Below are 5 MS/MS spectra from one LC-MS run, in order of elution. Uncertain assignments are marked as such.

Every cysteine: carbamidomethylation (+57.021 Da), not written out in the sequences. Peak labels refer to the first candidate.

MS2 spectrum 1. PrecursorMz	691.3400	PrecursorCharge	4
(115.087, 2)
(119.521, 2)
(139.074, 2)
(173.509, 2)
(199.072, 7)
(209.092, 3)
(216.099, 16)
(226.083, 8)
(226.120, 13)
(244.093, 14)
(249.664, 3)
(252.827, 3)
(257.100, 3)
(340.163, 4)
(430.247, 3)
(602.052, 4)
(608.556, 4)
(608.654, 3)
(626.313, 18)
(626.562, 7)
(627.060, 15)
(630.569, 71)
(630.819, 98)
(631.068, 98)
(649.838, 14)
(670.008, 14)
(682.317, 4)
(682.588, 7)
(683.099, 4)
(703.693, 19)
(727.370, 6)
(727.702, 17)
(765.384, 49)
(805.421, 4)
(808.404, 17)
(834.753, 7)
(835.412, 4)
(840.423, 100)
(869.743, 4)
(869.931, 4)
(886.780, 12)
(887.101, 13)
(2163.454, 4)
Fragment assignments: 216.099 a2; 226.083 b2-18; 226.120 GAP internal; 244.093 b2; 340.163 PQN internal; 630.569 y24^4; 630.819 y24^4 M+1; 631.068 y24^4 M+2; 670.008 y19^3; 703.693 y20^3; 727.370 y21^3; 765.384 y22^3; 840.423 y24^3
Hits: {"NEPQNATGAPGRNRGVDLQENNPASR": "weak"}

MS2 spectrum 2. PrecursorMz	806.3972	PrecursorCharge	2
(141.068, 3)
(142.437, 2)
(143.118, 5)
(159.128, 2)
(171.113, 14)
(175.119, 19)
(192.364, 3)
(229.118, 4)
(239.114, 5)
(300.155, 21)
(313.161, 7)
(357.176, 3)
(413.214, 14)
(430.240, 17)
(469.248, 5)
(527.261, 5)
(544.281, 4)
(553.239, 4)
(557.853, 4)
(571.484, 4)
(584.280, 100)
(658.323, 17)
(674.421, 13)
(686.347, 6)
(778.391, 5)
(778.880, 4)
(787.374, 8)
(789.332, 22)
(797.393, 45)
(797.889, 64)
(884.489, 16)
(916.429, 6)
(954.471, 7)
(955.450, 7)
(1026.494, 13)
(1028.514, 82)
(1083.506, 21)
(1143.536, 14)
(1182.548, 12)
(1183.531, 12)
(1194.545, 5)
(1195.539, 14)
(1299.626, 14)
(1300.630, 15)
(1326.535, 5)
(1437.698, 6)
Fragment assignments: 175.119 y1; 229.118 DL internal; 313.161 b2; 357.176 DLQ internal; 413.214 b7^2; 430.240 y4; 469.248 b4; 527.261 y5-17; 544.281 y5; 584.280 b5; 658.323 y6; 787.374 y7; 797.393 prec-18^2; 797.889 prec-17^2; 954.471 b8; 1028.514 y9; 1143.536 y10; 1182.548 b10; 1299.626 y12; 1300.630 y12 M+1; 1437.698 b13
Hits: {"[+42.0106]-NRGVDLQENNPASR": "very strong"}

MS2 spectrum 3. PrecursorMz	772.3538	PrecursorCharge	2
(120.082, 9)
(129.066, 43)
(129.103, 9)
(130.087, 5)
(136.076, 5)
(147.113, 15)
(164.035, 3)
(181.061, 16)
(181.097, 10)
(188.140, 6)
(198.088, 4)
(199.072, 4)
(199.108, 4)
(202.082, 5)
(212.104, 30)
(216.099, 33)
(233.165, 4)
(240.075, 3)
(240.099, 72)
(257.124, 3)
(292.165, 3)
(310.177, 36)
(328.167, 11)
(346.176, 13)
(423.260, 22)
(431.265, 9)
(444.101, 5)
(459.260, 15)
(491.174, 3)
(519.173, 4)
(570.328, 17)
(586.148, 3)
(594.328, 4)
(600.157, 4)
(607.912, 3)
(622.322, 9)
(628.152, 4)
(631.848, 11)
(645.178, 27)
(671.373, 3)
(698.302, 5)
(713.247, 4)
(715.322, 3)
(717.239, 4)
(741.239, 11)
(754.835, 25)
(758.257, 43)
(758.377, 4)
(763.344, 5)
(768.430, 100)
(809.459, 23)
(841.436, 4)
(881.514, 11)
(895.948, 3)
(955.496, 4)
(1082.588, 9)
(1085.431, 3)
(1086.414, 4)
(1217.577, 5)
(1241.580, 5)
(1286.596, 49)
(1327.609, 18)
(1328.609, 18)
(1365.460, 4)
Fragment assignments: 120.082 imm. F; 129.066 a1; 129.103 y1-18; 130.087 y1-17; 136.076 imm. Y; 147.113 y1; 240.099 b2-18; 292.165 y2-18; 310.177 y2; 423.260 y3; 570.328 y4; 645.178 b5-17; 758.257 b6-17; 763.344 prec-18^2; 1286.596 y10
Hits: {"[+42.0106]-NTCEDIAQFLYK": "strong"}

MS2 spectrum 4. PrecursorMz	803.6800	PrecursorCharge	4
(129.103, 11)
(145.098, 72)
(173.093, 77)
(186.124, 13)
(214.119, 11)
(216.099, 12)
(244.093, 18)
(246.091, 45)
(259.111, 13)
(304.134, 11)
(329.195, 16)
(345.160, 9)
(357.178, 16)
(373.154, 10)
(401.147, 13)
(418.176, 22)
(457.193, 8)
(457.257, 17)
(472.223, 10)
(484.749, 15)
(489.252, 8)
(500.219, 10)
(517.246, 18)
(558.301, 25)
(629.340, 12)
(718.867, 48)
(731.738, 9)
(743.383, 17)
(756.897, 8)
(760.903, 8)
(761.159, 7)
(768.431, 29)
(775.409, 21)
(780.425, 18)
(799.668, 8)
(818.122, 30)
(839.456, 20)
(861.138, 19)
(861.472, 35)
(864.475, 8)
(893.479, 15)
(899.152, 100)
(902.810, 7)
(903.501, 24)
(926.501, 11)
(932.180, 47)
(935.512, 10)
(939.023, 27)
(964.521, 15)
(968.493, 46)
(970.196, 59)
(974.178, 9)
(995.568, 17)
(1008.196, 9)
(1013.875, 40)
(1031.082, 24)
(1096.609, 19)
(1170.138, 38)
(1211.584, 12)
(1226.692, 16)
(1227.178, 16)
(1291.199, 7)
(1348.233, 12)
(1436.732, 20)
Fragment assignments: 145.098 a2; 173.093 b2; 186.124 NV-28 internal; 214.119 NV internal; 216.099 NE-28 internal; 244.093 NE internal; 246.091 MN internal; 304.134 b3; 329.195 y3; 345.160 MNV internal; 357.178 NEI internal; 401.147 b4-17; 418.176 b4; 457.257 y5; 484.749 y10^2; 489.252 a5; 500.219 b5-17; 517.246 b5; 558.301 y6; 629.340 y7; 718.867 y14^2; 743.383 y8; 775.409 y15^2; 780.425 y22^3; 818.122 y23^3; 839.456 y16^2; 861.138 y24^3; 861.472 y24^3 M+1; 899.152 y25^3; 903.501 y17^2; 932.180 y26^3; 939.023 y18^2; 968.493 y10; 970.196 y27^3; 995.568 y19^2; 1013.875 y28^3; 1031.082 y20^2; 1096.609 y21^2; 1170.138 y22^2; 1211.584 y12; 1226.692 y23^2; 1291.199 y24^2; 1348.233 y25^2; 1436.732 y14
Hits: {"TAMNVNEIFMAIAKKLPKNEPQNATGAPGR": "very strong"}

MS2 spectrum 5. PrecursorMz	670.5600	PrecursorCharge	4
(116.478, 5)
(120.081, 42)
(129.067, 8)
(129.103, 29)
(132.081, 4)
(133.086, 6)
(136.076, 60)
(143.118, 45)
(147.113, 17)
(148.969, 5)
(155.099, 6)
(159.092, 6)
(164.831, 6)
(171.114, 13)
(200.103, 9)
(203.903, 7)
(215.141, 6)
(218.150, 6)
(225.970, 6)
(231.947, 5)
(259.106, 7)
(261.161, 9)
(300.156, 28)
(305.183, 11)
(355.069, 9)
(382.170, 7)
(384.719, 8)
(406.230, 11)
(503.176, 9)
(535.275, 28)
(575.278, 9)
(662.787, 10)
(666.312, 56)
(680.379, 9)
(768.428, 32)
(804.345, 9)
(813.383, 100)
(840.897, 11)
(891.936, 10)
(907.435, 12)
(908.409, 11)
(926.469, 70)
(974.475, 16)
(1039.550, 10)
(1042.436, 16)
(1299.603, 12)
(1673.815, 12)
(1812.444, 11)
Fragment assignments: 120.081 imm. F; 129.103 y1-18; 136.076 imm. Y; 143.118 a2; 147.113 y1; 171.114 b2; 200.103 AQ internal; 218.150 y2; 261.161 LF internal; 300.156 b3; 305.183 y3; 406.230 y4; 535.275 y5; 575.278 b5; 666.312 y6; 813.383 y7; 926.469 y8; 1039.550 y9
Hits: {"AVEFQEAQAYADDN[+0.9840]SLLFMETSAK": "moderate", "AVEFQEAQ[+0.9840]AYADDNSLLFMETSAK": "very weak"}
Too few site-determining ions to place the modification firmly.

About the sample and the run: Organism(s): Homo sapiens. The proteins were cleaved with trypsin. Fragmentation mode: HCD.